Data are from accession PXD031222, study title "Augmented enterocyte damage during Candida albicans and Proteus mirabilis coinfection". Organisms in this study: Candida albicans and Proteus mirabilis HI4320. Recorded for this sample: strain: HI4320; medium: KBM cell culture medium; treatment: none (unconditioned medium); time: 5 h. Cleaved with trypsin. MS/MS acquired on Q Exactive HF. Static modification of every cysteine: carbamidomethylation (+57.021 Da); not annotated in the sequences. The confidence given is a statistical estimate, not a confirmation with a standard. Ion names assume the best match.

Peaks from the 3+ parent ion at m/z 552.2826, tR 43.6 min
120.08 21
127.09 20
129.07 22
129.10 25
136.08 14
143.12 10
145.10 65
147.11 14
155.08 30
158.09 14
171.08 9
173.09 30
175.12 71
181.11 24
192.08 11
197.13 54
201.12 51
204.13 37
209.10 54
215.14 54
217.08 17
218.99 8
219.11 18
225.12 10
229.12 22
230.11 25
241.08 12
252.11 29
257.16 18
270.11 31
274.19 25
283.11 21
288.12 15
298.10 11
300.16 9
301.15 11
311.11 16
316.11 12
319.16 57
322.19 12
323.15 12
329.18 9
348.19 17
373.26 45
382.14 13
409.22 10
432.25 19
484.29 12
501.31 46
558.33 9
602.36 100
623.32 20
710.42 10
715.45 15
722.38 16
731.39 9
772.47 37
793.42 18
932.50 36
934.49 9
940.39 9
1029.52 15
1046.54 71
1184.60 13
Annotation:
* 175.12 = y1
* 274.19 = y2
* 373.26 = y3
* 501.31 = y4
* 602.36 = y5
* 715.45 = y6
* 772.47 = y7
* 932.50 = y8
* 1046.54 = y9
* 173.09 = b2
* 288.12 = b3
* 940.39 = b9
* 158.09 = y1-NH3
* 257.16 = y2-NH3
* 484.29 = y4-NH3
* 155.08 = b2-H2O
* 270.11 = b3-H2O
* 145.10 = a2
* 181.11 = int(AH-CO)
* 197.13 = int(LT-H2O)
* 201.12 = int(DI-CO)
* 209.10 = int(AH)
* 215.14 = int(LT)
* 217.08 = int(TD)
* 229.12 = int(DI)
* 230.11 = int(TQ)
* 252.11 = int(HN)
* 300.16 = int(DIA)
* 322.19 = int(IAH)
* 323.15 = int(AHN)
* 329.18 = int(TQV)
Proposed peptide: ATDIAHNCGLTQVVR (99%)
Molecular formula: C68H115N23O23S
Monoisotopic mass: 1653.8257 Da
Cleavages seen: 11 of 14
Organism: Proteus mirabilis
Measured neutral mass: 1653.826 Da
Looks chimeric with: M[Oxidation]YAVFQSGGK [z=2] - y1 147.11, y2 204.13, b2 311.11, y4 348.19, b3 382.14, y6 623.32, y7 722.38, y8 793.42